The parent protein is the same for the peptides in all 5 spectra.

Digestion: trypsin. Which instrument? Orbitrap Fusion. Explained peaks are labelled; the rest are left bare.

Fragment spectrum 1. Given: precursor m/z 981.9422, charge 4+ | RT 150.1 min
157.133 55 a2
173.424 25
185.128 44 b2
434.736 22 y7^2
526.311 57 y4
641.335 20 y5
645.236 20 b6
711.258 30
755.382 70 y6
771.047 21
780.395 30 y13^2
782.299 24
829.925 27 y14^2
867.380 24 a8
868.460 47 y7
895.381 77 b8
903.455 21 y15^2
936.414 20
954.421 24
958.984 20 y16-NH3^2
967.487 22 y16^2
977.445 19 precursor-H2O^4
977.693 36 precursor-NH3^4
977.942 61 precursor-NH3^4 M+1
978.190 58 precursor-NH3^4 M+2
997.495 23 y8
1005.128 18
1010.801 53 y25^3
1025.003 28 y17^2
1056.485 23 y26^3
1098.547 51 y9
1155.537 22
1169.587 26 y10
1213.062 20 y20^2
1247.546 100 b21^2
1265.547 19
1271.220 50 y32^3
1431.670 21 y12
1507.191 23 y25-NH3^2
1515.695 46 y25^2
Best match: LADDDDLHPYDTEDNFDQFVKDFATEINDHTIR
Confidence: 0.99

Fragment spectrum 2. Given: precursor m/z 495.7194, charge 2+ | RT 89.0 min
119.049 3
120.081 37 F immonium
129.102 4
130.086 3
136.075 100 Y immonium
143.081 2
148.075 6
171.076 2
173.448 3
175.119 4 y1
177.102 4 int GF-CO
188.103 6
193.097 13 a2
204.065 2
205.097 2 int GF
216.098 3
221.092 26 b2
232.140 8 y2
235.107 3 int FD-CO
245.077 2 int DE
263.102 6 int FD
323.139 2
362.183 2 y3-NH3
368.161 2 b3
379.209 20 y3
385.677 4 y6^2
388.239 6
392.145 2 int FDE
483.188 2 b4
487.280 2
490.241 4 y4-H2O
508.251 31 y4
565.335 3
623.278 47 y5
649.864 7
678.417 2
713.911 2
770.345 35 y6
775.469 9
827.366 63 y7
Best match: YGFDEFGR
Confidence: 0.99

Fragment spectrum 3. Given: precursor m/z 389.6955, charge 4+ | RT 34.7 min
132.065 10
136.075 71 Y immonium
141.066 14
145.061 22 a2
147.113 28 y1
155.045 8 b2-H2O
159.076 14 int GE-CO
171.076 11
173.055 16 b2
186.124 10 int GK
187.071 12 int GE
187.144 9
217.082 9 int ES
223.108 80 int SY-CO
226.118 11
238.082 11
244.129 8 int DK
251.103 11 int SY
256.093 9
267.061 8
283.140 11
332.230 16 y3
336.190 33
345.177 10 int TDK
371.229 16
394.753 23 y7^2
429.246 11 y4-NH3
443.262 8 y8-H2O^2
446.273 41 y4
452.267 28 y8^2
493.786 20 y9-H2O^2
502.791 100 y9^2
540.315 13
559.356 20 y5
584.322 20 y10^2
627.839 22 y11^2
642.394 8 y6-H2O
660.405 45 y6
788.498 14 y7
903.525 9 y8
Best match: DGESYTDKTINGKK
Confidence: 0.99

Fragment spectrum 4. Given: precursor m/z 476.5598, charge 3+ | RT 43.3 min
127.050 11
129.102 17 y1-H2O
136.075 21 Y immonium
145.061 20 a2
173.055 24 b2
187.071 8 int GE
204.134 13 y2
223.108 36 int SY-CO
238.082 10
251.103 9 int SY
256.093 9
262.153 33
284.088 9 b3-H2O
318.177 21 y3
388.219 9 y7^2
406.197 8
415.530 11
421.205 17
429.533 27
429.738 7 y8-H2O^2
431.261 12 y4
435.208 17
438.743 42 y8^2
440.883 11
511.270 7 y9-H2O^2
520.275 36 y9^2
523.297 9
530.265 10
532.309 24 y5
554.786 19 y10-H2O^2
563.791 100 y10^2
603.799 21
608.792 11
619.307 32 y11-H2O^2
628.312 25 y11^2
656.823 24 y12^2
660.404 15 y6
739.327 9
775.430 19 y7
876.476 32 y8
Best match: DGESYTDKTINGK
Confidence: 0.99

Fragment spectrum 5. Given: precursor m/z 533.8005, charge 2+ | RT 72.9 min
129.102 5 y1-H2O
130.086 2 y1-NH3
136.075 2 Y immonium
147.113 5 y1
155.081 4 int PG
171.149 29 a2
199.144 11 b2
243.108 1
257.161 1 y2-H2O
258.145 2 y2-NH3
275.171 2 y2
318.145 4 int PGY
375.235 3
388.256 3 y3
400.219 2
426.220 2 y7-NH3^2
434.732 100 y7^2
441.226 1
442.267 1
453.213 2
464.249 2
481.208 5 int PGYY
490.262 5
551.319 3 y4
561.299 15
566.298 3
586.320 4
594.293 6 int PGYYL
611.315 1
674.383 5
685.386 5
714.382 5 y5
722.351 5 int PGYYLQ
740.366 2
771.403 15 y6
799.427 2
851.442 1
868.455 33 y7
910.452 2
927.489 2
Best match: VVPGYYLQK
Confidence: 0.99

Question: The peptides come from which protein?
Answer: Cell wall-binding repeat protein (CLOSTASPAR_06705, C0DBP8, [Clostridium] asparagiforme).

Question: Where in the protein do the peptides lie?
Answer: DGESYTDKTINGK (181-193), DGESYTDKTINGKK (181-194), YGFDEFGR (195-202), VVPGYYLQK (246-254), LADDDDLHPYDTEDNFDQFVKDFATEINDHTIR (316-348).

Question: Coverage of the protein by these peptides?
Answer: Of the 501 residues in the protein, the peptides cover 64, or 13%.